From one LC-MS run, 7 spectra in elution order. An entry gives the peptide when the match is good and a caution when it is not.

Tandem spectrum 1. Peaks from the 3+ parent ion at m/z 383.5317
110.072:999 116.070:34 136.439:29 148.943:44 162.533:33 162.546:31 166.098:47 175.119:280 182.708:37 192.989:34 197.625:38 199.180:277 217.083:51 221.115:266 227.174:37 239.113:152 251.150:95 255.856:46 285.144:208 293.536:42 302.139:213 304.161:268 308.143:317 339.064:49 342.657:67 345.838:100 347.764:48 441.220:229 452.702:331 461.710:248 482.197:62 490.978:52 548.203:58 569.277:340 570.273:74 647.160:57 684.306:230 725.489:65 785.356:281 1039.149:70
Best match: LLHTDGAHER
Chance of being right: 99%
Alternative assignments: nothing close
Modifications: none | Matched intensity: 80% | Precursor neutral mass: 1147.573 Da | Residues whose order the peaks leave open: G6-A7
Peaks accounted for: 175.12: y1+, 304.16: y2+, 441.22: y3+, 221.12: y3++, 569.28: y5+, 285.14: y5++, 684.31: y6+, 342.66: y6++, 785.36: y7+, 461.71: y8++, 308.14: y8+++, 345.84: y9+++, 227.17: b2+, 452.70: y8-H2O++, 199.18: a2+, 217.08: int(TD), 239.11: int(HT), 251.15: int(LH), 110.07: H immonium

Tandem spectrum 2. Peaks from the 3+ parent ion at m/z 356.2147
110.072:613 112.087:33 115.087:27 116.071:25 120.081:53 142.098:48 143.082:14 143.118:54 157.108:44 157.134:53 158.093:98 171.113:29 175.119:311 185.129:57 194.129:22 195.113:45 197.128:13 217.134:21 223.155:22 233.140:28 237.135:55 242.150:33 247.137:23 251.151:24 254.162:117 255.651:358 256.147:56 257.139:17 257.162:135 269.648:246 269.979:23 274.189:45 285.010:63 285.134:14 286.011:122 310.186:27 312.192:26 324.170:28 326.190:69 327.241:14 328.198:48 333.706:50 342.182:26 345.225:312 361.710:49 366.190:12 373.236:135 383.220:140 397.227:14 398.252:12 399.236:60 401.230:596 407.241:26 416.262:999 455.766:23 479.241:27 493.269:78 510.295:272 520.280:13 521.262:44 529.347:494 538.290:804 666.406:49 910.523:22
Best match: RPFHLAAVR
Chance of being right: 99%
Alternative assignments: nothing close
Modifications: none | Matched intensity: 85% | Precursor neutral mass: 1065.622 Da | Residues whose order the peaks leave open: none
Peaks accounted for: 175.12: y1+, 274.19: y2+, 345.23: y3+, 416.26: y4+, 529.35: y5+, 666.41: y6+, 333.71: y6++, 407.24: y7++, 910.52: y8+, 455.77: y8++, 254.16: b2+, 401.23: b3+, 538.29: b4+, 269.65: b4++, 326.19: b5++, 361.71: b6++, 397.23: b7++, 157.11: y1-H2O+, 158.09: y1-NH3+, 257.16: y2-NH3+, 328.20: y3-NH3+, 398.25: y4-H2O+, 399.24: y4-NH3+, 237.14: b2-NH3+, 383.22: b3-H2O+, 520.28: b4-H2O+, 521.26: b4-NH3+, 373.24: a3+, 510.30: a4+, 115.09: int(AA-CO), 143.08: int(AA), 143.12: int(AV-CO), 157.13: int(LA-CO), 171.11: int(AV), 185.13: int(LA), 223.16: int(HL-CO), 242.15: int(AAV), 251.15: int(HL), 257.14: int(FH-CO), 285.13: int(FH), 110.07: H immonium, 112.09: R-NH3 immonium, 120.08: F immonium

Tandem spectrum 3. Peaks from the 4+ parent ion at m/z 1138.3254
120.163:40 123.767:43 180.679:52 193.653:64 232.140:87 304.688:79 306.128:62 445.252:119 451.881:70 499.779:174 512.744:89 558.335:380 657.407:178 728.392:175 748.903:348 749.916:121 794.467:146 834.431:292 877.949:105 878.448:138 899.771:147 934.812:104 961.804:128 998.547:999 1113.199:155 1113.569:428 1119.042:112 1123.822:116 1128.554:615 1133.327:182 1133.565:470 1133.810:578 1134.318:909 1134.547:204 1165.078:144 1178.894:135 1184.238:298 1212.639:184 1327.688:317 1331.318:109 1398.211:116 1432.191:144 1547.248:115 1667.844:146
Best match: [Carbamyl]-NVDGLLVQLPLPEHIDERRIC[Carbamidomethyl]N[Deamidated]AVSPDKDVDGFHVINVGR
Chance of being right: 30%
Alternative assignments: [Carbamyl]-NVDGLLVQLPLPEHIDERRIC[Carbamidomethyl]NAVSPDKDVDGFHVINVGR as its M+1 isotope 30%; [Carbamyl]-NVDGLLVQ[Deamidated]LPLPEHIDERRIC[Carbamidomethyl]NAVSPDKDVDGFHVINVGR 25%; [Carbamyl]-N[Deamidated]VDGLLVQLPLPEHIDERRIC[Carbamidomethyl]NAVSPDKDVDGFHVINVGR 5%
Precursor neutral mass: 4549.272 Da
Peaks accounted for (best match): 232.14: y2+, 445.25: y4+, 558.34: y5+, 657.41: y6+, 794.47: y7+, 998.55: y9+, 499.78: y9++, 1113.57: y10+, 1212.64: y11+, 1327.69: y12+, 728.39: y13++, 1667.84: y15+, 834.43: y15++, 877.95: y16++, 878.45: y16++ 13C

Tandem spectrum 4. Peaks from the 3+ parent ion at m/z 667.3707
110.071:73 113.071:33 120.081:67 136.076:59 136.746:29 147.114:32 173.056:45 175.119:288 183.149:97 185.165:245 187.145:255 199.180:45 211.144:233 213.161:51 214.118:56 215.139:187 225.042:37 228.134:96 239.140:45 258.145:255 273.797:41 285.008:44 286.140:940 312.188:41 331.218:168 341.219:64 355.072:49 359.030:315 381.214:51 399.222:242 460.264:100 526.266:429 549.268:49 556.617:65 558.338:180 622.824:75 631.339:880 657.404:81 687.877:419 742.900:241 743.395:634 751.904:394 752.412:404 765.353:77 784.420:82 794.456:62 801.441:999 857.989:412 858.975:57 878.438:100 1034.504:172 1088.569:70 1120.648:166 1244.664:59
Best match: DGLLVQLPLPEHIDERR
Chance of being right: 99%
Alternative assignments: nothing close
Modifications: none | Matched intensity: 77% | Precursor neutral mass: 1999.090 Da | Residues whose order the peaks leave open: D1-G2, P8-L9, P10-D14
Peaks accounted for: 175.12: y1+, 331.22: y2+, 460.26: y3+, 526.27: y8++, 631.34: y10++, 687.88: y11++, 751.90: y12++, 801.44: y13++, 857.99: y14++, 173.06: b2+, 286.14: b3+, 399.22: b4+, 1034.50: y8-NH3+, 622.82: y10-NH3++, 742.90: y12-H2O++, 743.40: y12-NH3++, 381.21: b4-H2O+, 258.15: a3+, 183.15: int(LP-CO), 185.17: int(LV-CO), 211.14: int(LP), 213.16: int(LV), 228.13: int(VQ), 341.22: int(LVQ), 110.07: H immonium, 752.41: y12++ 13C

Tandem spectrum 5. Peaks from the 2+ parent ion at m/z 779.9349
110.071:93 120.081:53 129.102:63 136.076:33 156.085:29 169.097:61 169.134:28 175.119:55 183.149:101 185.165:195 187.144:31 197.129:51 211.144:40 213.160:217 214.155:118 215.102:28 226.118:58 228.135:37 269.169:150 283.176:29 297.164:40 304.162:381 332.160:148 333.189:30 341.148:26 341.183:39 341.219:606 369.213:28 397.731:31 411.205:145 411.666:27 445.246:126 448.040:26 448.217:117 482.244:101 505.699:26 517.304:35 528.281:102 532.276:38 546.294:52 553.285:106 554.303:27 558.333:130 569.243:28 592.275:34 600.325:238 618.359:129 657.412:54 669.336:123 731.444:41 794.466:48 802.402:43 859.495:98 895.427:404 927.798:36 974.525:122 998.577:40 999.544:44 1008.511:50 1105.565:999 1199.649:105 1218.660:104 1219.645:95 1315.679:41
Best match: LVQLPLPEHIDER
Chance of being right: 99%
Alternative assignments: nothing close
Modifications: none | Matched intensity: 55% | Precursor neutral mass: 1557.855 Da | Residues whose order the peaks leave open: L1-V2, P7-E8, I10-D11
Peaks accounted for: 175.12: y1+, 304.16: y2+, 532.28: y4+, 669.34: y5+, 895.43: y7+, 448.22: y7++, 1008.51: y8+, 1105.57: y9+, 553.29: y9++, 1218.66: y10+, 213.16: b2+, 341.22: b3+, 185.17: a2+, 183.15: int(LP-CO), 211.14: int(LP), 228.14: int(VQ), 592.28: int(PEHID), 110.07: H immonium

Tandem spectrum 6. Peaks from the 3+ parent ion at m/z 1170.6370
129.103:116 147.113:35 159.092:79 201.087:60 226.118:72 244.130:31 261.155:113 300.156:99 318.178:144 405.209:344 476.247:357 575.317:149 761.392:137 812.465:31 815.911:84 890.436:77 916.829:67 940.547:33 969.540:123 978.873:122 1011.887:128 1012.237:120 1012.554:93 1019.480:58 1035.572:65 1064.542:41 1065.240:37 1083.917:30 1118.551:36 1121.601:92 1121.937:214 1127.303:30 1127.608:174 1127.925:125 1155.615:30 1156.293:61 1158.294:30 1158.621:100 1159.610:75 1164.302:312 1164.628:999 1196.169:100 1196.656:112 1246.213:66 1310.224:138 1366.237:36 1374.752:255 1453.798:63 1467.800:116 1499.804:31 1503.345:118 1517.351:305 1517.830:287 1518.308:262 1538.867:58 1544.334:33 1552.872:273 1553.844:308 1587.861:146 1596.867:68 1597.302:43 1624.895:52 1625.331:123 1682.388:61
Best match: EAVVISGRKLAQQIKQEVRQEVEEWVASGNK as its M+1 isotope
Chance of being right: 90%
Alternative assignments: nothing close
Modifications: none | Matched intensity: 59% | Precursor neutral mass: 3508.889 Da (M+1 peak) | Residues whose order the peaks leave open: E1-A2, V4-R8, L10-E17, V18-E21
Peaks accounted for: 147.11: y1+, 261.16: y2+, 318.18: y3+, 405.21: y4+, 476.25: y5+, 575.32: y6+, 761.39: y7+, 890.44: y8+, 1019.48: y9+, 1118.55: y10+, 815.91: y14++, 201.09: b2+, 300.16: b3+, 812.47: b8+, 940.55: b9+, 1196.17: b21++, 1310.22: b23++, 1374.75: b24++, 1467.80: b25++, 1517.35: b26++, 1552.87: b27++, 1624.90: b29++, 129.10: y1-H2O+, 244.13: y2-NH3+, 1596.87: y28-NH3++, 1366.24: b24-NH3++, 1544.33: b27-NH3++, 1587.86: b28-NH3++, 1164.30: parent-H2O+++, 1164.63: parent-NH3+++, 159.09: W immonium

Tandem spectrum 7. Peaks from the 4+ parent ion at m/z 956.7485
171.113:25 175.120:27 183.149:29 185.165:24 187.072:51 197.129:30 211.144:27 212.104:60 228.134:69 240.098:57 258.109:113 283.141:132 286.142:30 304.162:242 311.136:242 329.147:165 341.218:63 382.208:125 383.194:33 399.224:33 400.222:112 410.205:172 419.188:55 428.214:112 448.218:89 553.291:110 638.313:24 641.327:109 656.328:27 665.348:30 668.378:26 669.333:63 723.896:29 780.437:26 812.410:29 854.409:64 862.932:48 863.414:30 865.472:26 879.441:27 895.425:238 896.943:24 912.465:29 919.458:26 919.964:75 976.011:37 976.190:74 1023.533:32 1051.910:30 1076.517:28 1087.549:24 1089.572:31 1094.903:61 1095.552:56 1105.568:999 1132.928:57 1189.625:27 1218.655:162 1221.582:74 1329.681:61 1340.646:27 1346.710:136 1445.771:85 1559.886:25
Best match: EEELLNLINKLNNDDNVDGLLVQLPLPEHIDER
Chance of being right: 90%
Alternative assignments: nothing close
Modifications: none | Matched intensity: 53% | Precursor neutral mass: 3822.965 Da | Residues whose order the peaks leave open: E1-L21, P25-L26, P27-E28, H29-I30
Peaks accounted for: 175.12: y1+, 304.16: y2+, 419.19: y3+, 669.33: y5+, 895.43: y7+, 448.22: y7++, 1105.57: y9+, 553.29: y9++, 1218.66: y10+, 1346.71: y11+, 1445.77: y12+, 1087.55: y9-H2O+, 1329.68: y11-NH3+, 665.35: y11-NH3++, 171.11: int(GL), 183.15: int(LP-CO), 211.14: int(LP), 228.13: int(LN), 286.14: int(DGL), 329.15: int(DNV), 341.22: int(LLN), 399.22: int(DGLL)

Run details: Taxonomy: Homo sapiens. Precursors were fragmented using HCD.